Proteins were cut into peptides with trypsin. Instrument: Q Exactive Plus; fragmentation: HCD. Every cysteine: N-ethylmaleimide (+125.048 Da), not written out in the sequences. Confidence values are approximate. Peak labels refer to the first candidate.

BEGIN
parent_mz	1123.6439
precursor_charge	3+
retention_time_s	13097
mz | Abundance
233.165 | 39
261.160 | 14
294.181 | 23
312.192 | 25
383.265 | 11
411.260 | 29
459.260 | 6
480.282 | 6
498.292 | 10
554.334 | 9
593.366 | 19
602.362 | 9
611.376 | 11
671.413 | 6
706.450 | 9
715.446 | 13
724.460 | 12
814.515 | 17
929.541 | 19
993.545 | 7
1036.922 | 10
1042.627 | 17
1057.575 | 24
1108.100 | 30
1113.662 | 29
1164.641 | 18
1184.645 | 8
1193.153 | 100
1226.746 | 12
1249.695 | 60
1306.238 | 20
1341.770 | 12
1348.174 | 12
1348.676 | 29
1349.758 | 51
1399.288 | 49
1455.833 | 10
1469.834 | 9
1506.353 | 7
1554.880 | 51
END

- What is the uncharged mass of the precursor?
  Neutral mass = 3 × (m/z − 1.00728) = 3367.910 Da.

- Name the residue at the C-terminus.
  R = arginine.

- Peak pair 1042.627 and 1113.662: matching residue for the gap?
  Peak-to-peak difference 71.035; matches alanine (A), residue mass 71.037.

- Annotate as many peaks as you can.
  y5 at 602.36, y6 at 715.45, y7 at 814.52, y8 at 929.54, y9 at 1042.63, y10 at 1113.66, y11 at 1226.75, y12 at 1341.77, y13 at 1469.83, y18(2+) at 993.55, y20(2+) at 1057.58, y21(2+) at 1108.10, y22(2+) at 1164.64, y23(2+) at 1193.15, y24(2+) at 1249.70, y25(2+) at 1306.24, y26(2+) at 1349.76, y27(2+) at 1399.29, y28(2+) at 1455.83, y29(2+) at 1506.35, y30(2+) at 1554.88, y30(3+) at 1036.92, b2 at 261.16, b4 at 459.26, b6 at 671.41, y23-NH3(2+) at 1184.65, b5-H2O at 554.33, a2 at 233.17, int(IPT-H2O) at 294.18, int(IPT) at 312.19, int(PTIV) at 411.26, int(PTIVS) at 498.29, int(PTIVSI) at 611.38

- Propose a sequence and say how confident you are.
  FIPTIVSILGLTGAASTEKQDIALDVLNTIVR - 99%